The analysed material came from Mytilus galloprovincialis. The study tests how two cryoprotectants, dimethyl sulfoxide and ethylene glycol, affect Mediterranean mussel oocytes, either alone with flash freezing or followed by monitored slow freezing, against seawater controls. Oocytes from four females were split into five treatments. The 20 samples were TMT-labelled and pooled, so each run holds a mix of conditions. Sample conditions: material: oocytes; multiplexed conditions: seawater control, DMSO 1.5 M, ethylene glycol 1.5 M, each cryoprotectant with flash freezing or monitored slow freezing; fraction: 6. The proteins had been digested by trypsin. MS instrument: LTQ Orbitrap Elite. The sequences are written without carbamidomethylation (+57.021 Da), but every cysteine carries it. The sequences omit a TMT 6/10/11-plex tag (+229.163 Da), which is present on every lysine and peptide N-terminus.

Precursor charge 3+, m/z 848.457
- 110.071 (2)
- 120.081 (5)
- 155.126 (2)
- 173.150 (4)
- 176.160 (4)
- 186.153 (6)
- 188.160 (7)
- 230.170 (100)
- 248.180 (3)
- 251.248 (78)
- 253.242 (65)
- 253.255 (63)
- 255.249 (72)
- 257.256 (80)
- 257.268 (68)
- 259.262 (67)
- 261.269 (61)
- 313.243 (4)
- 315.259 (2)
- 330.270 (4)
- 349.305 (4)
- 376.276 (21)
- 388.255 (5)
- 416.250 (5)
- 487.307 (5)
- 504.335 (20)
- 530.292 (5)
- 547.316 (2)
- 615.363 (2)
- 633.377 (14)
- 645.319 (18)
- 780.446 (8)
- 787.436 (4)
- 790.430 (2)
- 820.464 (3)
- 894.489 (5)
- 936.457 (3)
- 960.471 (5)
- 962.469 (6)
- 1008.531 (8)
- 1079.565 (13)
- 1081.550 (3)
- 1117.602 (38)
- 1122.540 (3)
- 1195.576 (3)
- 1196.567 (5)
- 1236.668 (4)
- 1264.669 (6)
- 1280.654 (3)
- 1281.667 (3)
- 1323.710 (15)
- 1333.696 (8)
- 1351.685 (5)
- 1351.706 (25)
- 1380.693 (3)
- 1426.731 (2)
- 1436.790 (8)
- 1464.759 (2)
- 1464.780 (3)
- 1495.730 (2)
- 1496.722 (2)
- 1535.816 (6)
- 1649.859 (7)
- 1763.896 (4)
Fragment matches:
| m/z | ion |
|---|---|
| 376.276 | y1 |
| 504.335 | y2 |
| 633.377 | y3 |
| 780.446 | y4 |
| 894.489 | y5 |
| 1008.531 | y6 |
| 1079.565 | y7 |
| 416.250 | b1 |
| 530.292 | b2 |
| 645.319 | b3 |
| 1117.602 | b5 |
| 1264.669 | b6 |
| 1351.706 | b7 |
| 1464.780 | b8 |
| 1535.816 | b9 |
| 1649.859 | b10 |
| 1763.896 | b11 |
| 487.307 | y2-NH3 |
| 615.363 | y3-H2O |
| 1333.696 | b7-H2O |
| 388.255 | a1 |
| 1236.668 | a6 |
| 1323.710 | a7 |
| 1436.790 | a8 |
| 120.081 | immonium F |
| 230.170 | tag ion |
Proposed peptide: WNDKDFSIANNFEQK
Confidence: very high, 99%
Calculated monoisotopic mass: 2542.3425 Da | Explained intensity: 35% | Cleavages seen: 13 of 14 | Stretches of unproven order: K4-D5